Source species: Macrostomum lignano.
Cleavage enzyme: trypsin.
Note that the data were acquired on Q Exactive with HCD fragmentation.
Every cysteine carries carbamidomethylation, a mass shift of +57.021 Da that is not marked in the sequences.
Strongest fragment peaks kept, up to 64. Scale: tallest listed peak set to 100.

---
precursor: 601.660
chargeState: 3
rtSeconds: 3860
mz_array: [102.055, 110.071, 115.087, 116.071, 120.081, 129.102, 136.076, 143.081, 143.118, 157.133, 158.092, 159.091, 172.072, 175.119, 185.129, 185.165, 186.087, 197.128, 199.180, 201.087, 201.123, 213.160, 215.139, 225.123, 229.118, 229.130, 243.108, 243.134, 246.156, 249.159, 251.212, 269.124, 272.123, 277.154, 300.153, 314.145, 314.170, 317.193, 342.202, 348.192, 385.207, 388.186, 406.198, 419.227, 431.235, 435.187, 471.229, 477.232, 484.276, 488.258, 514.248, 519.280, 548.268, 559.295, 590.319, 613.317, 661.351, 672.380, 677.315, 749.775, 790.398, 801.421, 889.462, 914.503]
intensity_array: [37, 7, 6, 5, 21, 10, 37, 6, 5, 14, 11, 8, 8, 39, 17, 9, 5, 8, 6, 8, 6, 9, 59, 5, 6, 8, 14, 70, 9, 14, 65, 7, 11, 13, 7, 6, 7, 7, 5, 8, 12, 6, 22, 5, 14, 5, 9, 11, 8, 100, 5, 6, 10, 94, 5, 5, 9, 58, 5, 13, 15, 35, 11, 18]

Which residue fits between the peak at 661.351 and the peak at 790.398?
The gap is 129.047, which matches glutamate (E), residue mass 129.043.

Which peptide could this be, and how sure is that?
1) LEYLAAEVLELAGNAAR - 0.99

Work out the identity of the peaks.
102.055 (imm(E)); 115.087 (internal-AA-CO); 136.076 (imm(Y)); 143.081 (internal-AA); 157.133 (internal-LA-CO); 158.092 (y(1)-NH3); 172.072 (internal-GN); 175.119 (y(1)); 185.129 (internal-LA); 185.165 (internal-VL-CO); 186.087 (internal-NA); 201.087 (internal-AE); 201.123 (internal-EV-CO); 213.160 (internal-VL); 215.139 (a(2)); 225.123 (b(2)-H2O); 229.118 (internal-EV); 229.130 (y(2)-NH3); 243.108 (internal-AGN); 243.134 (b(2)); 246.156 (y(2)); 249.159 (internal-YL-CO); 272.123 (internal-AAE); 277.154 (internal-YL); 300.153 (internal-AEV); 314.145 (internal-AGNA); 314.170 (internal-ELA); 317.193 (y(3)); 342.202 (internal-EVL); 348.192 (internal-YLA); 385.207 (internal-LAAE); 388.186 (b(3)-H2O); 406.198 (b(3)); 419.227 (internal-YLAA); 431.235 (y(4)); 471.229 (y(5)-NH3); 477.232 (internal-EYLA); 488.258 (y(5)); 519.280 (b(4)); 559.295 (y(6)); 590.319 (b(5)); 661.351 (b(6)); 672.380 (y(7)); 790.398 (b(7)); 801.421 (y(8)); 889.462 (b(8)); 914.503 (y(9))

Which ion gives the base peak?
You are looking at y(5) at m/z 488.258, which corresponds to the last 5 residues (GNAAR), charge 1+.

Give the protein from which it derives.
Histone H2A (BOX15_Mlig008896g1, A0A267E4M0), residues 108 to 124 (other genes whose proteins hold it: 8).

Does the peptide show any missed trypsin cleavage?
No missed sites.